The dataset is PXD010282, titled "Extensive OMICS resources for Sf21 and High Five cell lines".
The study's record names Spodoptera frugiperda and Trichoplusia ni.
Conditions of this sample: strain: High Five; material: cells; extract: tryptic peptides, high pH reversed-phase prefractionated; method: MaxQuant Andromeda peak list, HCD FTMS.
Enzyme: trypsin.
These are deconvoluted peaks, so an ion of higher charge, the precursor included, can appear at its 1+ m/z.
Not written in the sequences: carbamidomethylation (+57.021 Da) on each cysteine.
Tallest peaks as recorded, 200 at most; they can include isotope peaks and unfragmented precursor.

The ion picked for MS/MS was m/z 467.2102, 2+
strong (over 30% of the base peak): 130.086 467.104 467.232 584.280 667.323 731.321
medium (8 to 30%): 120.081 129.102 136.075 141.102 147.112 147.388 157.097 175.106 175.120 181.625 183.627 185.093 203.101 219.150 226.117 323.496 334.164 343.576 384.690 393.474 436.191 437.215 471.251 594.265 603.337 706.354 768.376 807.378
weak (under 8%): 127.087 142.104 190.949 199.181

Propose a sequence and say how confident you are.
TTM[Oxidation]FFDR - 95%

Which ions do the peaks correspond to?
120.081 (imm(F)), 175.106 (a2), 175.120 (y1), 185.093 (b2-H2O), 203.101 (b2), 437.215 (y3), 584.280 (y4), 667.323 (y5-CH4SO), 731.321 (y5)

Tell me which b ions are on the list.
b2.

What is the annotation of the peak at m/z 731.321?
m/z 731.321 is y5: the last 5 residues (MFFDR), charge 1+.

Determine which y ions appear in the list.
y1, y3, y4 and y5.

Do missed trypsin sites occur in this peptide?
Missed cleavages: none.